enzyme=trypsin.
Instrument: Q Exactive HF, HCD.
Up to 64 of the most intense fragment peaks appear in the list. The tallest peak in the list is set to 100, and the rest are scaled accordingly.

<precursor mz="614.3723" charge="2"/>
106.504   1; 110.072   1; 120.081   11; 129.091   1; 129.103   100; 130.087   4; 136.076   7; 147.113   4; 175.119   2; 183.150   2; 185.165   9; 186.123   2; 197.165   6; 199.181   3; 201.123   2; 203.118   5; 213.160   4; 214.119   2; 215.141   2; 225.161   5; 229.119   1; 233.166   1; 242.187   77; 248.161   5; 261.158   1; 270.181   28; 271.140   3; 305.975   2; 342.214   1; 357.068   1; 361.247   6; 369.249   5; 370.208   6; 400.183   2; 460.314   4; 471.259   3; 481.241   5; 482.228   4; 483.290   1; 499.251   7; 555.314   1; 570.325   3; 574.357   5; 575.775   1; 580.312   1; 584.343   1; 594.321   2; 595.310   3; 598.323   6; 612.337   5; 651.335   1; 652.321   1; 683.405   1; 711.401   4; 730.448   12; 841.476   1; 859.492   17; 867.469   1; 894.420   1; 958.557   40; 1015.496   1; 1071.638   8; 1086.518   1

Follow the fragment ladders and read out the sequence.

The precursor is at m/z 614.3723, its charge is 2+, and its neutral mass is 1226.730 Da.

y-ion series, C-terminus onward, starting at 19.018 (water plus a proton):
y1 147.113: +128.095 = K
y2 248.161: +101.048 = T
y3 361.247: +113.086 = L/I
y4 460.314: +99.067 = V
y5 574.357: +114.043 = N
y? 730.448: +156.091 = tentatively R, or G + V, order unknown
y? 859.492: +129.044 = E
y? 958.557: +99.065 = V
y? 1071.638: +113.081 = L/I
Last y ion to whole peptide (MH+): 156.10 = V with the terminal +57.02

b fragments, read from the N-terminus, starting with one proton (1.007):
b2 270.181: +269.174 = tentatively L/I + R, order unknown
b3 369.249: +99.068 = V
b? 555.314: +186.065 = tentatively W, or A + D, or E + G, order unknown

The complement of y 730.448 lies 57.02 from b 555.314: G
The complement of y 574.357 lies 99.07 from b 555.314: V

Sequence matched: [Carbamidomethyl]-VLVEGVNVITK (theoretical mass 1226.723 Da). The masses do not tell L from I, so that choice is not read from the ladders.

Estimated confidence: 85%
Annotated peaks:
- a1, 129.103
- a2, 242.187
- y9, 958.557
- b2, 270.181
- y8, 859.492
- y7, 730.448
- internal LV-CO, 185.165
- y10, 1071.638
- internal GVNV, 370.208
- y3, 361.247
- y2, 248.161
- b3, 369.249
- y5, 574.357
- y1, 147.113
- y4, 460.314
- internal LV, 213.160
- y1-NH3, 130.087
- internal GVN, 271.140
- internal VN, 214.119
- internal VE-CO, 201.123
- internal EGVN, 400.183
- internal IT, 215.141
- internal VN-CO, 186.123
- b5, 555.314
- y8-H2O, 841.476
- internal VE, 229.119